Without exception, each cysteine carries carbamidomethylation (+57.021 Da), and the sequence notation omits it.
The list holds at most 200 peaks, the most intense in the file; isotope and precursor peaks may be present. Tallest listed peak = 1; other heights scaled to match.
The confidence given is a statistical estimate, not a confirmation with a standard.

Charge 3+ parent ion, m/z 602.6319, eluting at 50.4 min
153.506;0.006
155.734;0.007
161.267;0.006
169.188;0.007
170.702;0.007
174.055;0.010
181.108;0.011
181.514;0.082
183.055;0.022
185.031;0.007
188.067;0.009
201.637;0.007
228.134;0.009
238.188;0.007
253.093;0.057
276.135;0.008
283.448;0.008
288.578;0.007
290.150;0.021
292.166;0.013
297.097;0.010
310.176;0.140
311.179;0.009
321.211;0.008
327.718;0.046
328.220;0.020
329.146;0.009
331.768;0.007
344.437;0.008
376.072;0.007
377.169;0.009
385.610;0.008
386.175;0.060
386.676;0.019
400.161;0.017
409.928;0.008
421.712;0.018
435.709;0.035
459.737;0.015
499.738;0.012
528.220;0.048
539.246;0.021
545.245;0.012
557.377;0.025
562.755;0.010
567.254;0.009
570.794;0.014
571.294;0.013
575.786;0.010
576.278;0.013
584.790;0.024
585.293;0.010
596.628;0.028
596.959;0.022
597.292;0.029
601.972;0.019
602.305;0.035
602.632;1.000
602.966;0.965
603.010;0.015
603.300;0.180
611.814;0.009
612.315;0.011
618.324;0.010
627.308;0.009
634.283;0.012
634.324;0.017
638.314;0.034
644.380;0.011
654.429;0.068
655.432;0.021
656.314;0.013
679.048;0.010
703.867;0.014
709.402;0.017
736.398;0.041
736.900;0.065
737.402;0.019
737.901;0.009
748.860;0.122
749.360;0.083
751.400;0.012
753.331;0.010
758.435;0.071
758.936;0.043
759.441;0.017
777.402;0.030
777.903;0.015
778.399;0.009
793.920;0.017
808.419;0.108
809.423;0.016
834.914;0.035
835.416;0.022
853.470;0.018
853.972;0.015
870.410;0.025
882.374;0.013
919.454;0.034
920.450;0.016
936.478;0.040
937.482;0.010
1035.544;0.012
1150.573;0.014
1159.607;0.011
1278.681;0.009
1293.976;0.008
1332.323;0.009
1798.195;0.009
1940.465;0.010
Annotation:
- y2 +YK, 310.176
- y4 +ND, 539.246
- y5 +V, 638.314
- y6 +L, 751.400
- y7 +G, 808.419
- y8 +Q, 936.478
- y9 +V, 1035.544
- y10 +D, 1150.573
- y10++, 575.786
- y12++ +QK, 703.867
- y13++ +F, 777.402
- y14++ +D, 834.914
- b2 +HD, 253.093
- b3 +F, 400.161
- b4 +Q, 528.220
- b5 +K, 656.314
- b6++ +D, 386.175
- b7 +V, 870.410
- b7++, 435.709
- b8++ +Q, 499.738
- b10++ +GL, 584.790
- b11++ +V, 634.324
- b13++ +ND, 748.860
- y2-H2O, 292.166
- y8-NH3, 919.454
- y8-H2O++, 459.737
- b6-H2O, 753.331
- b6-H2O++, 377.169
- b10-NH3++, 576.278
- prec-H2O+++, 596.628
- prec+++, 602.632
- VQ internal, 228.134
- FQ internal, 276.135
- VND internal, 329.146
- y2 iso1, 311.179
- b6++ iso1, 386.676
- b10++ iso1, 585.293
- prec-H2O+++ iso1, 596.959
- prec-H2O+++ iso2, 597.292
- prec+++ iso1, 602.966
- prec+++ iso2, 603.300
- b13++ iso1, 749.360
- y13++ iso1, 777.903
- y13++ iso2, 778.399
- y7 iso1, 809.423
- y14++ iso1, 835.416
- y8-NH3 iso1, 920.450
- y8 iso1, 937.482
Shortlist:
#1 HDFQKDVQGLVNDYK (confident, 99%)
PTMs: none; Elemental formula: C80H120N22O26; Calculated monoisotopic mass: 1804.8744 Da; Intensity explained: 76%; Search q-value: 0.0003; Neutral mass: 1804.874 Da; Order not shown by the fragments: N12-D13, Y14-K15

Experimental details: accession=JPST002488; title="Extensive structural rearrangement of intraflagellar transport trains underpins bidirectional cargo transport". The specimen is from Chlamydomonas reinhardtii. Conditions of this sample: strain: CC-4422 (dhc1b-3, mt+); genotype: dhc1b-3 temperature-sensitive dynein-2 heavy chain mutant; material: cilia; treatment: 34 °C for 10 hours, in situ DSSO cross-linking; medium: Tris-acetate-phosphate (TAP); extract: DSSO cross-linked peptides, size exclusion chromatography fraction; fraction: SEC B12. Protease: trypsin. The data come from Orbitrap Eclipse.